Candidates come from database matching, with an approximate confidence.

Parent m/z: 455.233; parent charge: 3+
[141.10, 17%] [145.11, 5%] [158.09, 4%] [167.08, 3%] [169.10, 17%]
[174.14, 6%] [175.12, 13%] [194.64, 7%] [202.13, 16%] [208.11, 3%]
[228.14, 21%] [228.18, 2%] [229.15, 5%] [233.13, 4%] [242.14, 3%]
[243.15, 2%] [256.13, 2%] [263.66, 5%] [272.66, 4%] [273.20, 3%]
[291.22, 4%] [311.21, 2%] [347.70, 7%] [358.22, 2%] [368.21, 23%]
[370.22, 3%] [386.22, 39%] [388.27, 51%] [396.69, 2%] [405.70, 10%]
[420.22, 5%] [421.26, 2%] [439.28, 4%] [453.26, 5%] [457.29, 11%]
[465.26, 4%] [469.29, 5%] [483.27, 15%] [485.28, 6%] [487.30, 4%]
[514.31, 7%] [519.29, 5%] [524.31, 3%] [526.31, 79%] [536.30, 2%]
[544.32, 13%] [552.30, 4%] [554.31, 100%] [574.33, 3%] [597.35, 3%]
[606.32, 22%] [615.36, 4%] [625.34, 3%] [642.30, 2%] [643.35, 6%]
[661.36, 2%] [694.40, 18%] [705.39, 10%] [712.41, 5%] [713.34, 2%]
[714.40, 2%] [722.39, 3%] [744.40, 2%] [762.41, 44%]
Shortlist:
1. (+144.10)-GPSPAPASS(+79.97)PK(+144.10): 98%
Modifications: an iTRAQ 4-plex tag on the N-terminus, phosphorylation on S9 and an iTRAQ 4-plex tag on K11; Cleavages seen: 8 of 10; Protein: Splicing factor, arginine/serine-rich 19 (SCAF1, Q9H7N4); Position in protein: 717-727; Taxon: Homo sapiens; Observed mass: 1362.677 Da; Order not fixed by the main ion series: P2-S3, S8-S9
Annotation: internal PA-CO 141.10 | intact tag 145.11 | internal PA 169.10 | a1 174.14 | y2++ 194.64 | b1 202.13 | y3-H3PO4++ 229.15 | internal SPA 256.13 | y4-H3PO4++ 272.66 | y1-H2O 273.20 | y1 291.22 | a3 358.22 | b3-H2O 368.21 | b3 386.22 | y2 388.27 | y6-H2O++ 396.69 | y6++ 405.70 | y3-H3PO4 457.29 | b4-H2O 465.26 | b4 483.27 | a5 526.31 | b5-H2O 536.30 | y4-H3PO4 544.32 | b5 554.31 | y5-H3PO4 615.36 | y4 642.30 | a7 694.40 | y6-H3PO4 712.41 | y5 713.34 | b7 722.39

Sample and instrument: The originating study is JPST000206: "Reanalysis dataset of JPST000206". The sample was sourced from Homo sapiens. Experimental condition: strain: HCT116; material: cells; extract: IMAC phosphopeptide enrichment; itraq mix: metastatic clone (116, 117) and non-metastatic parent clone (114, 115). Proteolysis was carried out with trypsin. Data were collected on LTQ Orbitrap Velos.